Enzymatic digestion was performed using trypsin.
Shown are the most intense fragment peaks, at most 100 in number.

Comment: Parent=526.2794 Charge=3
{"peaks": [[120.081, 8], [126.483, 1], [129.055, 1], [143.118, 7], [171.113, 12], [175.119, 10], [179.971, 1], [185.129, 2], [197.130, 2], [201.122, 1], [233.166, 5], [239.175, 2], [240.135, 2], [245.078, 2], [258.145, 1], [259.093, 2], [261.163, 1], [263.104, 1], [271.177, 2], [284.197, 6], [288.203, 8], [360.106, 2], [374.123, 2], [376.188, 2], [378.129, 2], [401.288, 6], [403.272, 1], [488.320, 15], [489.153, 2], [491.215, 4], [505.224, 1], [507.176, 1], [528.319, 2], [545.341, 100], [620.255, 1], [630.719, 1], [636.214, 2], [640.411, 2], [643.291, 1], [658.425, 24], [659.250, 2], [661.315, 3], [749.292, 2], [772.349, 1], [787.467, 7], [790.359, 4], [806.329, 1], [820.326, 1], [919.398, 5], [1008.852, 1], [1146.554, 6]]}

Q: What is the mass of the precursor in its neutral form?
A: The neutral mass is 1575.816 Da, from (m/z − 1.00728) × 3.

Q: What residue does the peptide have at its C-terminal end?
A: Arginine (R).

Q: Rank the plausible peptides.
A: VALFDDEEIGSLLR (prob. 0.99)

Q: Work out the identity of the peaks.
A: 175.119 [y1], 288.203 [y2], 401.288 [y3], 488.320 [y4], 545.341 [y5], 658.425 [y6], 787.467 [y7], 1146.554 [y10], 171.113 [b2], 284.197 [b3], 661.315 [b6], 790.359 [b7], 919.398 [b8], 271.177 [y2-NH3], 528.319 [y5-NH3], 640.411 [y6-H2O], 772.349 [b7-H2O], 143.118 [a2], 185.129 [AL internal], 201.122 [SL internal], 240.135 [IGS-H2O internal], 245.078 [DE internal], 258.145 [IGS internal], 259.093 [EE internal], 263.104 [FD internal], 360.106 [DDE internal], 376.188 [LFD internal], 378.129 [FDD internal], 491.215 [LFDD internal], 507.176 [FDDE internal], 120.081 [imm. F]

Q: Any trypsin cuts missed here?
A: No, none.

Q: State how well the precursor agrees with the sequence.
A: The calculated m/z comes out at 526.2788, for an error of +1.2 ppm.